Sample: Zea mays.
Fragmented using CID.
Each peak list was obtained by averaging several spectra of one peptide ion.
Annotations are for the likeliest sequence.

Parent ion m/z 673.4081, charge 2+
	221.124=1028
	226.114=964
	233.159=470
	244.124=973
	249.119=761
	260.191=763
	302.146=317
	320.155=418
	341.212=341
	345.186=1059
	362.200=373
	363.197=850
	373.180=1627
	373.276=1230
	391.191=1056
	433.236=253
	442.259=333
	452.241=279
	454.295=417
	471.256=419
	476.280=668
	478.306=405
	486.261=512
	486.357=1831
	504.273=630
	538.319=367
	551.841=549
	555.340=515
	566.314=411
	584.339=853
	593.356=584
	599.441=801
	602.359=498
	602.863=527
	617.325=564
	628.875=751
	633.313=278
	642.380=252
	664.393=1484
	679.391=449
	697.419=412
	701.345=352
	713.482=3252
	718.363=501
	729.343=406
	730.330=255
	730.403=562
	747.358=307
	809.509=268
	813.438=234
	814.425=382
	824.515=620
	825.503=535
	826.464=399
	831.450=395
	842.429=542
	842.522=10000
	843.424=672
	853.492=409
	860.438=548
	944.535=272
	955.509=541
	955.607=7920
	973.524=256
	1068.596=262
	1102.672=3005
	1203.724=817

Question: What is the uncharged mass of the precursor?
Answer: First m/z − 1.00728, then × 2: 1344.802 Da.

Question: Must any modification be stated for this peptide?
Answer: Nope.

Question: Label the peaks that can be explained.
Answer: y2 +IK (260.191) | y3 +I (373.276) | y4 +L (486.357) | y5 +L (599.441) | y6 +N (713.482) | y7 +E (842.522) | y8 +I (955.607) | y8++ (478.306) | y9 +F (1102.672) | y9++ (551.841) | y10 +T (1203.724) | y10++ (602.359) | b3 +AAT (244.124) | b4 +F (391.191) | b5 +I (504.273) | b6 +E (633.313) | b7 +N (747.358) | b8 +L (860.438) | b9 +L (973.524) | y7-H2O (824.515) | y7-NH3 (825.503) | y10-H2O++ (593.356) | y11-H2O++ (628.875) | b3-H2O (226.114) | b4-H2O (373.180) | b5-H2O (486.261) | b7-H2O (729.343) | b7-NH3 (730.330) | b8-H2O (842.429) | b8-NH3 (843.424) | b9-H2O (955.509) | b10-H2O (1068.596) | a4 (363.197) | a5 (476.280) | prec-H2O++ (664.393) | internal TF-CO (221.124) | internal TF (249.119) | internal ATF-H2O (302.146) | internal ATF (320.155) | internal NLL (341.212) | internal TFI (362.200) | internal ATFI (433.236) | internal NLLI (454.295) | y10++ M+1 (602.863)

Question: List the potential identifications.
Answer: AATFIENLLIIK
Reliability: firm, 99%

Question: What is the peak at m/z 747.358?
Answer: m/z 747.358, ion b7, the first 7 residues (AATFIEN), charge 1+.